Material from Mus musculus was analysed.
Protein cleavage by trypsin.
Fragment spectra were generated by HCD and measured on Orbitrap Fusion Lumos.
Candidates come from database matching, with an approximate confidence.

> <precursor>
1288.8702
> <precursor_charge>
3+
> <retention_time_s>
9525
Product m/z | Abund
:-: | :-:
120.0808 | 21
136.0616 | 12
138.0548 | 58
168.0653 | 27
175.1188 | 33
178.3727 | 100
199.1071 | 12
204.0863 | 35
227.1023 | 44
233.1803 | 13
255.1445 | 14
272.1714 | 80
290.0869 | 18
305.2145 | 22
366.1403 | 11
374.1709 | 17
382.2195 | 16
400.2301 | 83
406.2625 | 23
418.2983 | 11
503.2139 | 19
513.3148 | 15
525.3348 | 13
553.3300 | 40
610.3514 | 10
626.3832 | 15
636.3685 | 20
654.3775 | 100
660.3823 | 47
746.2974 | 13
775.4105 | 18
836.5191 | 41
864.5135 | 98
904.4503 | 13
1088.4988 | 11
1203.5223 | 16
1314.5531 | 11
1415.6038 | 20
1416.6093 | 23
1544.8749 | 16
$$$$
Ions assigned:
y1: 175.1188
y2: 272.1714
y3: 400.2301
y4: 513.3148
y5: 660.3823
y6: 775.4105
y7: 904.4503
b1: 406.2625
b2: 553.3300
b3: 654.3775
b5: 864.5135
y2-NH3: 255.1445
y3-H2O: 382.2195
y9-H3PO4: 1088.4988
y10-H3PO4: 1203.5223
b3-H2O: 636.3685
a2: 525.3348
a3: 626.3832
a5: 836.5191
int. TP: 199.1071
int. PE: 227.1023
int. PEF: 374.1709
int. PEFE: 503.2139
int. PEFEQD: 746.2974
immonium F: 120.0808
cleaved tag: 305.2145
Shortlist:
1. (+304.21)-TFTPLPEFEQDEDDGEVT(+79.97)EDS(+79.97)DEDFIQPR - 0.90
Modified residues: a TMTpro tag on the N-terminus, phosphorylation on T18 and phosphorylation on S21
Calculated mass: 3863.5825 Da
Error: +1.6 ppm
Intensity explained: 70%
From protein: E3 ubiquitin-protein ligase TRIM33 (Trim33, Q99PP7)
Protein's organism: Mus musculus
Order not fixed by the main ion series: P4-L5, P6-D22